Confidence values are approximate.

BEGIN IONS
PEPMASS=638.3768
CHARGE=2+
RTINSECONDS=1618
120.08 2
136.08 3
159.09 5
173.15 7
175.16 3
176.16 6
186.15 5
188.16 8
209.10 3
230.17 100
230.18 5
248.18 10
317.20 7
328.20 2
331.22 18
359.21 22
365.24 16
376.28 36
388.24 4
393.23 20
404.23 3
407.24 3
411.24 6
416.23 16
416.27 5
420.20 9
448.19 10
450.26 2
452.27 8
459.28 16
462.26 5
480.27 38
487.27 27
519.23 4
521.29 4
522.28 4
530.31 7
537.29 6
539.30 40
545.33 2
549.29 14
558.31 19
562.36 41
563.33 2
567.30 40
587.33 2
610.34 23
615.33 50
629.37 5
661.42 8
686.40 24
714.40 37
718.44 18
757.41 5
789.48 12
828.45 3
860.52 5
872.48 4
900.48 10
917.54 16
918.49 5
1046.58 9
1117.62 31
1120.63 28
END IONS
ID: [+229.1629]-EGAAGVWK[+229.1629], 99%
Mods: a TMT 6/10/11-plex tag on the N-terminus and a TMT 6/10/11-plex tag on K8
Molecular formula: C53[13C]8H96N12[15N]2O15
Precursor mass error: +0.1 ppm
From protein: Sodium-dependent dopamine transporter (Slc6a3, P23977)
Position in protein: 126-133
Neutral mass: 1274.739 Da
Peak identities: {"imm(W)": 159.09, "cleaved tag": 230.17, "a1": 331.22, "b1": 359.21, "y1": 376.28, "a2": 388.24, "b2": 416.23, "y7++": 459.28, "b3": 487.27, "a4": 530.31, "y2-NH3": 545.33, "b4": 558.31, "y2": 562.36, "a5": 587.33, "b5": 615.33, "p-H2O++": 629.37, "y3": 661.42, "a6": 686.40, "b6": 714.40, "y4": 718.44, "y5": 789.48, "y6": 860.52, "a7": 872.48, "b7": 900.48, "y7": 917.54}

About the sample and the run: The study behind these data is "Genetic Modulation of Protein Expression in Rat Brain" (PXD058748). The sample is from Rattus norvegicus. Sample details: material: whole brain. Enzyme: trypsin. Mass spectrometer Orbitrap Fusion, fragmentation HCD.